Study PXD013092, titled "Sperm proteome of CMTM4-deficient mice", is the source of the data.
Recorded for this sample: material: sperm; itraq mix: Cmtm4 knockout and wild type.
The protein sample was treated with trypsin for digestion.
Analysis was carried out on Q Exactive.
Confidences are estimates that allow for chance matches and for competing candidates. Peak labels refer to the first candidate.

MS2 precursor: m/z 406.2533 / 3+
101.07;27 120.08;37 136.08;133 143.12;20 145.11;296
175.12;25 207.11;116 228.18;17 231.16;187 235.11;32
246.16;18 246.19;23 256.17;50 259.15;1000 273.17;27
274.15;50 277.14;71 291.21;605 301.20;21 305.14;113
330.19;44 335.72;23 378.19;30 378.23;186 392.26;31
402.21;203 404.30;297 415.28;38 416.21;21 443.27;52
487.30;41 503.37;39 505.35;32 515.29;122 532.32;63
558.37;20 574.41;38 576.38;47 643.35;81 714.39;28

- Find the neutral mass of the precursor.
  It comes to 1215.738 Da, via (m/z − 1.00728) × 3.

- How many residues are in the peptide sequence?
  8 amino acid residues.

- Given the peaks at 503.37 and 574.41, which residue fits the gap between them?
  gap=71.04; residue=alanine (A); residue mass=71.04

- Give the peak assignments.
  291.21 (y1 +K(itraq4)) | 404.30 (y2 +L) | 503.37 (y3 +V) | 574.41 (y4 +A) | 274.15 (b1 +(itraq4)-E) | 402.21 (b2 +Q) | 515.29 (b3 +L) | 643.35 (b4 +Q) | 714.39 (b5 +A) | 246.16 (a1) | 487.30 (a3) | 101.07 (immonium Q) | 145.11 (intact tag)

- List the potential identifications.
  (itraq4)-EQLQAVLK(itraq4) (99%)

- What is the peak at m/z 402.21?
  m/z 402.21 corresponds to b2, i.e. the first 2 residues (EQ), charge 1+.

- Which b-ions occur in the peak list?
  b1, b2, b3, b4 and b5.

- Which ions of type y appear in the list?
  y1, y2, y3 and y4.